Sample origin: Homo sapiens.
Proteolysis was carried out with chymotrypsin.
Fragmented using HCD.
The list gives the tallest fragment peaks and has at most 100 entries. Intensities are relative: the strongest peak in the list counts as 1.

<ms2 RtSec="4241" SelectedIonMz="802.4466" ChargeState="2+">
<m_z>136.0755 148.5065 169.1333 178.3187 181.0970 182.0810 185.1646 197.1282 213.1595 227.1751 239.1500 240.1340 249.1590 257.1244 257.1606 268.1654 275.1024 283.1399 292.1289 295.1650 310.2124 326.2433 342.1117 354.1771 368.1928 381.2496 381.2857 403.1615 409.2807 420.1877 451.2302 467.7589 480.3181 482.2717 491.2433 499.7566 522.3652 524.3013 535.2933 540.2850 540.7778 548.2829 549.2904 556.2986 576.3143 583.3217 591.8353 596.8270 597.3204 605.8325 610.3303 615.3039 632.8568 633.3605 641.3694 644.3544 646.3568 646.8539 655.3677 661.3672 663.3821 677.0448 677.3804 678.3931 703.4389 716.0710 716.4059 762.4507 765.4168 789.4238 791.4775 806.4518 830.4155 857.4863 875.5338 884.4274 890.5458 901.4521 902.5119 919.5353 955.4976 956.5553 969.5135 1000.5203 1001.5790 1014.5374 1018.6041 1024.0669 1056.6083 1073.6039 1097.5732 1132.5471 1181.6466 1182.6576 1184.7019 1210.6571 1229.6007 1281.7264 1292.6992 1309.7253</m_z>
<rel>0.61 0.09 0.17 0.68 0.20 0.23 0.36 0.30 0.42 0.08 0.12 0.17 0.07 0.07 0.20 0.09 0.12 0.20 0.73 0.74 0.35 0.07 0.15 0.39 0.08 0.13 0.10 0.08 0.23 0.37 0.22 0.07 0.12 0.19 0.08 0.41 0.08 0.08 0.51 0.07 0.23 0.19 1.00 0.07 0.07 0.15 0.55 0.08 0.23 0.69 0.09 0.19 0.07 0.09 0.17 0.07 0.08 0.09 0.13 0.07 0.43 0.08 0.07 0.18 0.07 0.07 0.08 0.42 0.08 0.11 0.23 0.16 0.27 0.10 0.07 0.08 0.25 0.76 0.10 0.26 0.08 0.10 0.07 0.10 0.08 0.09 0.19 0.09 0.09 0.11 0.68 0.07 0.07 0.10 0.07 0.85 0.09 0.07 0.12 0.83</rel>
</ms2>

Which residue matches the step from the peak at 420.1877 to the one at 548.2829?
Gap of 128.0952 observed, consistent with residue mass 128.0950 for lysine (K).

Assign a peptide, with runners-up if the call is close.
YQQKPGQAPVLVIY - very strong, 99%

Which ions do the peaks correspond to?
549.2904: b10 2+, 1210.6571: b11, 1309.7253: b12, 901.4521: b8, 295.1650: y2, 292.1289: b2, 605.8325: b11 2+, 1097.5732: b10, 136.0755: immonium Y, 213.1595: VL internal, 499.7566: b9 2+, 354.1771: PGQA internal, 420.1877: b3, 185.1646: VL-CO internal, 310.2124: PVL internal, 197.1282: PV internal, 830.4155: b7, 182.0810: y1, 409.2807: PVLV internal, 540.7778: b10-NH3 2+, 597.3204: b11-NH3 2+, 451.2302: b8 2+, 257.1606: QK internal, 283.1399: PGQ internal, 482.2717: QQKP internal, 548.2829: b4, 169.1333: PV-CO internal, 655.3677: b12 2+, 381.2496: APVL internal, 275.1024: b2-NH3, 1292.6992: b12-NH3, 1182.6576: a11, 268.1654: APV internal, 1056.6083: y10, 646.8539: b12-NH3 2+, 491.2433: b9-NH3 2+, 522.3652: PVLVI internal, 403.1615: b3-NH3, 646.3568: b12-H2O 2+, 884.4274: b8-NH3, 596.8270: b11-H2O 2+, 326.2433: LVI internal, 1184.7019: y11, 257.1244: QQ internal, 1281.7264: a12, 703.4389: y6, 540.2850: b10-H2O 2+

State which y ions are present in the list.
y1, y2, y6, y10 and y11.

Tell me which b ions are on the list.
b2, b3, b4, b7, b8, b9, b10, b11 and b12.